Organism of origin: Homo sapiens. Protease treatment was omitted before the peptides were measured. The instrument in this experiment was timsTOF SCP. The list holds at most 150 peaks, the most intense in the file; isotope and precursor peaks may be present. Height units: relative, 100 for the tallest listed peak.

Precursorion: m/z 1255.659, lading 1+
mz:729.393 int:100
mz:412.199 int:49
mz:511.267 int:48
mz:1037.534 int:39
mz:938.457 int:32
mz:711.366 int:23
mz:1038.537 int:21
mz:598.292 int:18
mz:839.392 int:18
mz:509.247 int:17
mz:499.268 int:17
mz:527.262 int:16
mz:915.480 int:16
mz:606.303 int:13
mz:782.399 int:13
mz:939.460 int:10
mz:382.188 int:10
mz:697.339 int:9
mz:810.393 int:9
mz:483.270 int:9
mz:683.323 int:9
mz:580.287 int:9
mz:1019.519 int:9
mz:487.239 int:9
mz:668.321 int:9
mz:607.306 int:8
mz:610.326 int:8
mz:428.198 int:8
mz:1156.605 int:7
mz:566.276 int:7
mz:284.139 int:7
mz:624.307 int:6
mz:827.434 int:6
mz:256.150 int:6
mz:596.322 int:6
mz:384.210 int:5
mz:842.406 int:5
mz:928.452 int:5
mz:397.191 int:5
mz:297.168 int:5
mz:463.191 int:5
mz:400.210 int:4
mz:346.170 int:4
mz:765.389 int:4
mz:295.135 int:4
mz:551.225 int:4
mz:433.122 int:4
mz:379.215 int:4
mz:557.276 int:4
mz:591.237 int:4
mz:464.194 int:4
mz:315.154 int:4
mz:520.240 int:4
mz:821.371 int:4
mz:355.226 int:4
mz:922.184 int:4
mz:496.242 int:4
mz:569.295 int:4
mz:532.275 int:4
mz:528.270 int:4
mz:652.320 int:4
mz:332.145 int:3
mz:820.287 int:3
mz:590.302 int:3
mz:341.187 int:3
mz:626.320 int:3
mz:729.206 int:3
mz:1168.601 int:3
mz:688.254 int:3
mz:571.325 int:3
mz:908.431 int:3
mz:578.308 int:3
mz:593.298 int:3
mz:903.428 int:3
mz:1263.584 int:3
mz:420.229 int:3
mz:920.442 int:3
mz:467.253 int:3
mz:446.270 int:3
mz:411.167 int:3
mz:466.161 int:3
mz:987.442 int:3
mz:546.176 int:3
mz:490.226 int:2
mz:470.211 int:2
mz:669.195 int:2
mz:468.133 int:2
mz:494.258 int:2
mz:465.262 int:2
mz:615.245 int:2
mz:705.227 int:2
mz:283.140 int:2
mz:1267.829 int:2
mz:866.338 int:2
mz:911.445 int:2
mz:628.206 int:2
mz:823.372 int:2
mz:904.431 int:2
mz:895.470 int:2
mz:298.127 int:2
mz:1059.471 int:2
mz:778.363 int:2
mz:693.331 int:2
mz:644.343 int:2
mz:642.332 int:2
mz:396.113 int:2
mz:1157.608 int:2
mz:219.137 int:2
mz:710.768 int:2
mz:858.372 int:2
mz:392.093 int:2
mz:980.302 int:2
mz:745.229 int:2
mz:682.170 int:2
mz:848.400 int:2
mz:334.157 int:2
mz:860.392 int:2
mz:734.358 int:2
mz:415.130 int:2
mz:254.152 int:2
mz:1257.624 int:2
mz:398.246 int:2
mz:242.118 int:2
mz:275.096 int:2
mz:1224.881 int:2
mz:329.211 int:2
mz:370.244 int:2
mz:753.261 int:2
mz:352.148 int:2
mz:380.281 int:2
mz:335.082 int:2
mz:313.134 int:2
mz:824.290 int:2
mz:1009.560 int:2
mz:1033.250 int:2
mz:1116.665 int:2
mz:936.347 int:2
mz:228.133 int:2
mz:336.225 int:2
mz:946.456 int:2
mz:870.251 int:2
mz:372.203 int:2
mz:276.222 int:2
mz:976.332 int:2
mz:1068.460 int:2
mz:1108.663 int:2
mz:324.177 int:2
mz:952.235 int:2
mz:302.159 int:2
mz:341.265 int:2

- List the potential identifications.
    VPGSWPWQVSL [99%]

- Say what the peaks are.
  y2 (219.137), y4 (446.270), y6 (729.393), y7 (915.480), y10 (1156.605), b3 (254.152), b4 (341.187), b5 (527.262), b6 (624.307), b7 (810.393), b8 (938.457), b9 (1037.534), y6-H2O (711.366), b5-H2O (509.247), b6-H2O (606.303), b8-H2O (920.442), b9-H2O (1019.519), a5 (499.268), a6 (596.322), a7 (782.399), internal PGS (242.118), internal PWQ (412.199), internal PGSW (428.198), internal PWQV (511.267), b5 M+1 (528.270), b6-H2O M+1 (607.306), b8 M+1 (939.460), b9 M+1 (1038.537), y10 M+1 (1157.608)

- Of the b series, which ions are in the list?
  b3, b4, b5, b6, b7, b8 and b9.

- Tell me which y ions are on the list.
  y2, y4, y6, y7 and y10.

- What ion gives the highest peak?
  The peak at m/z 729.393 comes from y6, that is, the last 6 residues (PWQVSL), charge 1+.